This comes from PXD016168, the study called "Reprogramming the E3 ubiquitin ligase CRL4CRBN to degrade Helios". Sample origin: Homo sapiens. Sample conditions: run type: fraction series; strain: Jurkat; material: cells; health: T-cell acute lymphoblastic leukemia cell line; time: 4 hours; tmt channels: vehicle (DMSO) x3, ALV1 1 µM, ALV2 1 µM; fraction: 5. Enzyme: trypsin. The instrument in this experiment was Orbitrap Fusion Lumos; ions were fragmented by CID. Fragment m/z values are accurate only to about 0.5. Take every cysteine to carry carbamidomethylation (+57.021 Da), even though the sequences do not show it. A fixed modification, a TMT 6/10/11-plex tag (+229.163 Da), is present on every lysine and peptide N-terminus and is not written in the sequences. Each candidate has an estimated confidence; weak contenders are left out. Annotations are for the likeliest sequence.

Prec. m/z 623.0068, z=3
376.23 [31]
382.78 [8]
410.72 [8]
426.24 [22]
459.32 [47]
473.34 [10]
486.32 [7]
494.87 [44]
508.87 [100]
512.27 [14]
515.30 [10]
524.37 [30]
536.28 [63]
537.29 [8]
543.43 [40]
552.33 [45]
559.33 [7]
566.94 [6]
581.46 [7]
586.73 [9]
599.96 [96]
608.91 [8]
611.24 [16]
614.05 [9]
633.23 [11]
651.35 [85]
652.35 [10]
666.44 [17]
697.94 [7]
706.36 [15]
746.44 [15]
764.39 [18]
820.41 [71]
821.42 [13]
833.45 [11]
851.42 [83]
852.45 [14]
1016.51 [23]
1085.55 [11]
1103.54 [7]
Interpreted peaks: 376.23 is y1 +K, 536.28 is y2 +C, 651.35 is y3 +D, 764.39 is y4 +L, 382.78 is y4^2+, 851.42 is y5 +S, 426.24 is y5^2+, 524.37 is y7^2+ +PV, 581.46 is y8^2+ +N, 559.33 is b3 +SEL, 706.36 is b4 +F, 820.41 is b5 +N, 410.72 is b5^2+, 459.32 is b6^2+ +P, 1016.51 is b7 +V, 508.87 is b7^2+, 1103.54 is b8 +S, 552.33 is b8^2+, 608.91 is b9^2+ +L, 666.44 is b10^2+ +D, 633.23 is y3-H2O, 833.45 is y5-H2O, 515.30 is y7-H2O^2+, 1085.55 is b8-H2O, 543.43 is b8-H2O^2+, 599.96 is b9-H2O^2+, 746.44 is b11^2+ or y4-H2O, 537.29 is y2 M+1, 652.35 is y3 M+1, 821.42 is b5 M+1, 852.45 is y5 M+1
Peptide candidates:
1. SELFNPVSLDCK (99%)
Modifications: only the fixed ones
Formula: C77[13C]8H137N17[15N]2O25S
Monoisotopic mass: 1865.9963 Da
Matched intensity: 88%
Cleavages seen: 9 of 11
Protein: DNA-directed RNA polymerase II subunit GRINL1A (POLR2M, P0CAP2)
Position in protein: 72-83
Protein's organism: Homo sapiens